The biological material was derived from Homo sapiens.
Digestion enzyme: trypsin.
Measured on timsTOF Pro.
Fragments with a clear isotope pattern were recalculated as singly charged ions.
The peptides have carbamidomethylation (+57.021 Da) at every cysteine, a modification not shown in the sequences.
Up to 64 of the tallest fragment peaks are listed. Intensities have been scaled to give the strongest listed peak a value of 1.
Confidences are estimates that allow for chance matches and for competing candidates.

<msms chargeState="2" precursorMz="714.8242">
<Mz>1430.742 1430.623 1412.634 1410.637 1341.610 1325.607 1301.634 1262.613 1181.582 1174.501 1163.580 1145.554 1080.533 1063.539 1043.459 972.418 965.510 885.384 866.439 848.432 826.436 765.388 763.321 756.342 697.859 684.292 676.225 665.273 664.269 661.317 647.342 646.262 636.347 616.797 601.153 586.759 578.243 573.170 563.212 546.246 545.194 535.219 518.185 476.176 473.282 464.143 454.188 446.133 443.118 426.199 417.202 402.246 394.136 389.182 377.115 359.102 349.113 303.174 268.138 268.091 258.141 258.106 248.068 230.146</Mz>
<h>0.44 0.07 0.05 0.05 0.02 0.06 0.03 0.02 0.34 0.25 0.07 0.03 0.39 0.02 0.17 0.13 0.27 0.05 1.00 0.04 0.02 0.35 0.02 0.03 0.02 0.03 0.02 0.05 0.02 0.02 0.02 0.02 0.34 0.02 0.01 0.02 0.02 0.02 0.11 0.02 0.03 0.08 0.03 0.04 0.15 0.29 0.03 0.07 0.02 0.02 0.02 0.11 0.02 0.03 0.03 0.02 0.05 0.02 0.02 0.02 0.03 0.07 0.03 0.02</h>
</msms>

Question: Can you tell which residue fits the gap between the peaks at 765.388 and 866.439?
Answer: The observed gap, 101.051, agrees with the residue mass of threonine (T), 101.048.

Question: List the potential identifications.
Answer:
1. SCTDVTEYAVQR, very strong, 99%

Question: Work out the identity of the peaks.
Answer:
  866.439 y7
  1080.533 y9
  765.388 y6
  1181.582 y10
  636.347 y5
  464.143 b4
  965.510 y8
  473.282 y4
  402.246 y3
  563.212 b5
  535.219 a5
  1163.580 y10-H2O
  446.133 b4-H2O
  349.113 b3
  848.432 y7-H2O
  377.115 int CTD
  545.194 b5-H2O
  248.068 b2
  664.269 b6
  1341.610 y11
  359.102 int CTD-H2O
  303.174 y2

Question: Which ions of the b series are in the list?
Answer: b2, b3, b4, b5 and b6.

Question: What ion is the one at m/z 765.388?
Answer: m/z 765.388 represents y6, namely the last 6 residues (EYAVQR), charge 1+.